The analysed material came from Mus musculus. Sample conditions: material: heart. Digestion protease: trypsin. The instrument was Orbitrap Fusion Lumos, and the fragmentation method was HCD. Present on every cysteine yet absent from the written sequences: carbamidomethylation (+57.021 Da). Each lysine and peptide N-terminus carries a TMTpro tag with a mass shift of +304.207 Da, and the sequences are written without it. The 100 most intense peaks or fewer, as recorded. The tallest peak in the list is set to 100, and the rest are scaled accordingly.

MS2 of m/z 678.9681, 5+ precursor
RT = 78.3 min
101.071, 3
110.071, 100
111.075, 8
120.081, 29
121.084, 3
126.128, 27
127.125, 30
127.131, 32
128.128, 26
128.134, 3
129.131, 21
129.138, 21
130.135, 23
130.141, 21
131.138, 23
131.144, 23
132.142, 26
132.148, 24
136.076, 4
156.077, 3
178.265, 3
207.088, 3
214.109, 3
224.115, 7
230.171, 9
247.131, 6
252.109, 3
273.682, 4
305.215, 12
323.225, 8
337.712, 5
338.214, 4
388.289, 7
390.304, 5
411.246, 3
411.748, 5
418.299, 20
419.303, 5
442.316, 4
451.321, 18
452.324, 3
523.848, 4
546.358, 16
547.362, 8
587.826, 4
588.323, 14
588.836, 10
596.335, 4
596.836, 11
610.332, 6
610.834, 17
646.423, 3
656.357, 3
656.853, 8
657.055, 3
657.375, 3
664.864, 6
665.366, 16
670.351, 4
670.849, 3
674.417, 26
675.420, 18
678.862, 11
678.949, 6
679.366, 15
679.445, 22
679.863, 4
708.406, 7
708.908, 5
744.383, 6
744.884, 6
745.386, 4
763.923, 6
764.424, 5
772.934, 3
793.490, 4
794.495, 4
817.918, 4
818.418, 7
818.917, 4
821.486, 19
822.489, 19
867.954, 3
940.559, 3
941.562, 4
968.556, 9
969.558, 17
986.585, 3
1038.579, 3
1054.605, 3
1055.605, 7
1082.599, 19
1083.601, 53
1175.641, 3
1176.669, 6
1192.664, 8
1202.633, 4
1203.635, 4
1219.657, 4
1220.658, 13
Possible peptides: {"LQQFFNHHMFVLEQ[-17.0265]EEYKK": "favoured, 70%", "anything else": "outside chance, 30%"}
Measured neutral mass: 3389.804 Da
Interpreted peaks:
imm Q 101.07
imm H 110.07
imm H M+1 111.08
imm F 120.08
imm F M+1 121.08
tag reporter 126.13
tag reporter 127.13
tag reporter 127.13
tag reporter 128.13
tag reporter 128.13
tag reporter 129.13
tag reporter 129.14
tag reporter 130.14
tag reporter 130.14
tag reporter 131.14
tag reporter 131.14
tag reporter 132.14
tag reporter 132.15
imm Y 136.08
int NH-CO 224.12
int NH 252.11
tag ion 305.22
a1 390.30
b1 418.30
b1 M+1 419.30
y2++ 442.32
y1 451.32
y1 M+1 452.32
y3++ 523.85
b2 546.36
b2 M+1 547.36
b7++ 610.33
a3 646.42
b8-NH3++ 670.35
b8-NH3++ M+1 670.85
b3 674.42
b3 M+1 675.42
y6++ 708.41
y6++ M+1 708.91
b9++ 744.38
b9++ M+1 744.88
b9++ M+2 745.39
y7-H2O++ 763.92
y7-H2O++ M+1 764.42
y7++ 772.93
a4 793.49
a4 M+1 794.50
b10++ 817.92
b10++ M+1 818.42
b10++ M+2 818.92
b4 821.49
b4 M+1 822.49
a5 940.56
b5 968.56
a6 1054.61
b6 1082.60
b7-NH3 1202.63
b7-NH3 M+1 1203.64
b7 1219.66